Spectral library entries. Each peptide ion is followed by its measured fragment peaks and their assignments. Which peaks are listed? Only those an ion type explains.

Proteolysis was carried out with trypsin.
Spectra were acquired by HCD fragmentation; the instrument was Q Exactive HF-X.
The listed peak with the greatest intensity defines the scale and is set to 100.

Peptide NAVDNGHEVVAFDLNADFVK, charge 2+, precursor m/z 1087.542
120.082	59	imm(F)
129.104	37	y1-H2O
147.115	60	y1
186.090	73	b2
246.185	47	y2
285.160	49	b3
393.255	78	y3
508.283	40	y4
579.322	46	y5
708.315	64	b7
802.424	48	y14++
806.453	49	y7
837.357	83	b8
887.952	31	y16++
921.479	40	y8
936.427	93	b9
945.471	29	y17++
1068.549	44	y9
1079.032	100	parent-NH3++
1106.535	45	b11
1139.586	88	y10
1238.658	68	y11
1253.608	30	b12
1337.728	43	y12
1368.630	36	b13
1466.772	39	y13
1481.722	32	b14
Confidence: almost certain

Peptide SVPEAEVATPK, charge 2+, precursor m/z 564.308
129.104	22	y1-H2O
130.088	6	y1-NH3
147.114	14	y1
159.115	43	a2
187.110	13	b2
199.110	21	int TP
227.105	25	int PE
244.169	21	y2
298.143	7	int PEA
427.187	6	int PEAE
462.254	17	y9-H2O++
471.256	100	y9++
715.408	34	y7
844.452	18	y8
941.501	26	y9
Confidence: almost certain